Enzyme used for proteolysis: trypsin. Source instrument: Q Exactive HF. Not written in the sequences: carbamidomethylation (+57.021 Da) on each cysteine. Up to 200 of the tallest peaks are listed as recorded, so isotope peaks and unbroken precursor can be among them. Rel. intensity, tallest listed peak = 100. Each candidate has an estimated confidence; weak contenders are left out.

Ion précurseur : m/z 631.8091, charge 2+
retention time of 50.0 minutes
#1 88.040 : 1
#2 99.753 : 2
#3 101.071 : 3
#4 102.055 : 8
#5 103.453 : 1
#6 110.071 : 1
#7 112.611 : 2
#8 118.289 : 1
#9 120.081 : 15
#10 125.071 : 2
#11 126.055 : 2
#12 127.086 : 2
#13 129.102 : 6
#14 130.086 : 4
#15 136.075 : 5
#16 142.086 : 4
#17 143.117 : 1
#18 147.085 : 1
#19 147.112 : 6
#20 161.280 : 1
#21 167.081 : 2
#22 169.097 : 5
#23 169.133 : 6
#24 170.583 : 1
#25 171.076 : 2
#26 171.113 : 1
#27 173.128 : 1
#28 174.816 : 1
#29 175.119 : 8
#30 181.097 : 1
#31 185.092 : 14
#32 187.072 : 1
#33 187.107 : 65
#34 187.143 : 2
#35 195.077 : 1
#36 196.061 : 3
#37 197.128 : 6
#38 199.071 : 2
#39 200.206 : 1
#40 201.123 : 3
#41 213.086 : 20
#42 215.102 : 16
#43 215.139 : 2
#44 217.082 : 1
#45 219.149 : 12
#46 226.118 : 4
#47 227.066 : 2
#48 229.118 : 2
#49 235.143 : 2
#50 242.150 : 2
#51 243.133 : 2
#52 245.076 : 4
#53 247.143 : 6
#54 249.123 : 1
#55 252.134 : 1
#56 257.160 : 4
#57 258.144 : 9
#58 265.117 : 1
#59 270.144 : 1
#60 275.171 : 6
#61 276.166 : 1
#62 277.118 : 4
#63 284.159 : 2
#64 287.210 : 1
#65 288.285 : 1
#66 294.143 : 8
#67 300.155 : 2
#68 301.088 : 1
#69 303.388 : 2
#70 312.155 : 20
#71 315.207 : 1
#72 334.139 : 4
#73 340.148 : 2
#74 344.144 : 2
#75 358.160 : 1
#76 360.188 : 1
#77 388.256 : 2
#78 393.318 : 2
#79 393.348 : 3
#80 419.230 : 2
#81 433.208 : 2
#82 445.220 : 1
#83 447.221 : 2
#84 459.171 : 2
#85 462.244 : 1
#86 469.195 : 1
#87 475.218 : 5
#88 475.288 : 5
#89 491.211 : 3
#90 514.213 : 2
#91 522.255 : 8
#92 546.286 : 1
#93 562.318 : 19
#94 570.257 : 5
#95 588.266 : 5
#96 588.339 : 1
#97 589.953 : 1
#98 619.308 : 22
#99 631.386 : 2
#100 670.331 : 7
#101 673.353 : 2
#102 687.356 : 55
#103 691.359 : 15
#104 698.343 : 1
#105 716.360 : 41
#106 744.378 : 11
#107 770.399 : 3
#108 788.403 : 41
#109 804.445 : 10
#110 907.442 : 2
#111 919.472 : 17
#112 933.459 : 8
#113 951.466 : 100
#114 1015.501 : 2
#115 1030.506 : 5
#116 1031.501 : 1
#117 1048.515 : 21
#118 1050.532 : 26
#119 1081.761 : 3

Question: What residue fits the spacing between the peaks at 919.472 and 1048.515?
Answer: The observed gap, 129.043, agrees with the residue mass of glutamate (E), 129.043.

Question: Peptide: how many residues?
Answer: Its length is 11 residues.

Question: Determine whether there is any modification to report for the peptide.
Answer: Negative.

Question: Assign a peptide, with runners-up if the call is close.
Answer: DVEDLESSLQK 99%

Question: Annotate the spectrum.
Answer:
187.11 a2
1048.52 y9
562.32 y5
919.47 y8
215.10 b2
691.36 y6
804.45 y7
258.14 y2-NH3
102.06 imm. E
129.10 y1-H2O
275.17 y2
147.11 y1
1030.51 y9-H2O
475.29 y4
257.16 y2-H2O
130.09 y1-NH3
101.07 imm. Q
673.35 y6-H2O
459.17 b4
388.26 y3
340.15 int(EDL-H2O)
344.14 b3
358.16 int(EDL)
88.04 a1
1031.50 y9-H2O+i